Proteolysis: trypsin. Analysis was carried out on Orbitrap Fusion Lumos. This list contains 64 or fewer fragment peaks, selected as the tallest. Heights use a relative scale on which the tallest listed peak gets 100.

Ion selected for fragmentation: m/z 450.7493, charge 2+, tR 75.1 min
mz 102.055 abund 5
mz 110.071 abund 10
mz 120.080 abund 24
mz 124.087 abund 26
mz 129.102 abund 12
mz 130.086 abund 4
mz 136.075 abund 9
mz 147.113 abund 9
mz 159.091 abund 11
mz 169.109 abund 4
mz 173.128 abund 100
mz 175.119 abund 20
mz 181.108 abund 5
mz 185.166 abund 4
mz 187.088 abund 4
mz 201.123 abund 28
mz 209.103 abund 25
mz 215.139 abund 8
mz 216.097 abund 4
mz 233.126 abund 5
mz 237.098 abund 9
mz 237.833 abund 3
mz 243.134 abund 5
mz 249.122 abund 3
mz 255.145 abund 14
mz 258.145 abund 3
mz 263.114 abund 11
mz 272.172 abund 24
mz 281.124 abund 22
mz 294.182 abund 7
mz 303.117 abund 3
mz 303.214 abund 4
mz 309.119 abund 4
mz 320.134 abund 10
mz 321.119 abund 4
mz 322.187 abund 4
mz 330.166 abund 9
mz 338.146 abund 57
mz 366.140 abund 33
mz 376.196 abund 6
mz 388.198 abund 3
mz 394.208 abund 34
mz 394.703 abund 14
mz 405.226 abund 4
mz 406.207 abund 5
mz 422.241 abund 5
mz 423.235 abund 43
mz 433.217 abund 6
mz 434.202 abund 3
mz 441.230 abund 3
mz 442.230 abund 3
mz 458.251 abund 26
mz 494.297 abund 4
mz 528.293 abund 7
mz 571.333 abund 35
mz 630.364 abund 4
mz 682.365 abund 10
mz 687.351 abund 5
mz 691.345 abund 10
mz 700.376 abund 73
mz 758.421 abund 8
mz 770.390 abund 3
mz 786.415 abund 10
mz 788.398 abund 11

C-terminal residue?
Arginine, symbol R.

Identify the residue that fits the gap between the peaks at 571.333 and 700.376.
The interval measures 129.043 and matches glutamate (E), residue mass 129.043.

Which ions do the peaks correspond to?
175.119 [y1], 272.172 [y2], 458.251 [y3], 571.333 [y4], 700.376 [y5], 201.123 [b2], 330.166 [b3], 255.145 [y2-17], 682.365 [y5-18], 173.128 [a2], 215.139 [internal LE-28], 243.134 [internal LE], 102.055 [Imm-E], 159.091 [Imm-W]

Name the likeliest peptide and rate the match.
1. SLELWPR | 0.98

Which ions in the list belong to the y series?
y1, y2, y3, y4 and y5.

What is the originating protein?
Hormone-sensitive lipase (LIPE, Q05469), residues 630 to 636.

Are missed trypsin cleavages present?
No missed cleavages.

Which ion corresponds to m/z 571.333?
At m/z 571.333: y4, corresponding to the last 4 residues (LWPR), charge 1+.